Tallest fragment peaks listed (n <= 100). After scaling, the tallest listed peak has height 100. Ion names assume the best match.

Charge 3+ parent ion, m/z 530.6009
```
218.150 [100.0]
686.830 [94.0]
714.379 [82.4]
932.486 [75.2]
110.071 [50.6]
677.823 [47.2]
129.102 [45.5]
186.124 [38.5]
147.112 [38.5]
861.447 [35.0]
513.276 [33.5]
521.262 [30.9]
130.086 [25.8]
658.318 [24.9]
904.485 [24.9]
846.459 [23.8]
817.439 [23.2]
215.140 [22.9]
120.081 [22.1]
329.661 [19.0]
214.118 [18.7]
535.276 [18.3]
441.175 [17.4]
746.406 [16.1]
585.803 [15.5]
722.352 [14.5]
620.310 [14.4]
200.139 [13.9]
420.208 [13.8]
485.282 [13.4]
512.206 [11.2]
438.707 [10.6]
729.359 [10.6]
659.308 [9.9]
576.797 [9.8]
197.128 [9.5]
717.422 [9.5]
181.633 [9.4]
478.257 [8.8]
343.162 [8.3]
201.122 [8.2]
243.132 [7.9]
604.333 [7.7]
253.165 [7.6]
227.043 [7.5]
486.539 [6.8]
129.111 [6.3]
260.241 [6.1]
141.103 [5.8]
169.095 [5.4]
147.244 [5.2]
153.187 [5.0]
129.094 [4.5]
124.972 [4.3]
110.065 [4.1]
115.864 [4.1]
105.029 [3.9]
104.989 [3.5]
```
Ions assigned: 147.112: y1; 218.150: y2; 420.208: y4; 521.262: y5; 658.318: y6; 329.661: y6^2; 729.359: y7; 438.707: y8^2; 714.379: b6; 861.447: b7; 932.486: b8; 535.276: b9^2; 585.803: b10^2; 686.830: b12^2; 722.352: b13^2; 129.102: y1-H2O; 130.086: y1-NH3; 200.139: y2-H2O; 201.122: y2-NH3; 253.165: b2-NH3; 576.797: b10-H2O^2; 620.310: b11-H2O^2; 677.823: b12-H2O^2; 904.485: a8; 215.140: int(EL-CO); 243.132: int(EL); 441.175: int(HTSD); 110.071: Imm-H; 120.081: Imm-F
Possible identities:
  LRSELDFAHTSDAK (prob. 99%)
Modified residues: none
Calculated mass: 1588.7845 Da
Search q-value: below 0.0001
Observed mass: 1588.781 Da

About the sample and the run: The sample originates from Arabidopsis thaliana. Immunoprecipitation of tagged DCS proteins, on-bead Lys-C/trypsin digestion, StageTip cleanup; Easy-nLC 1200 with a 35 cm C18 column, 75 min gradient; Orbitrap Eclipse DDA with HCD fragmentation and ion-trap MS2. Conditions of this sample: genotype: DCS2 overexpression (YFP tag); treatment: immunoprecipitation bait DCS2 (YFP tag). The enzyme used for digestion was trypsin. Method used for fragmentation: HCD.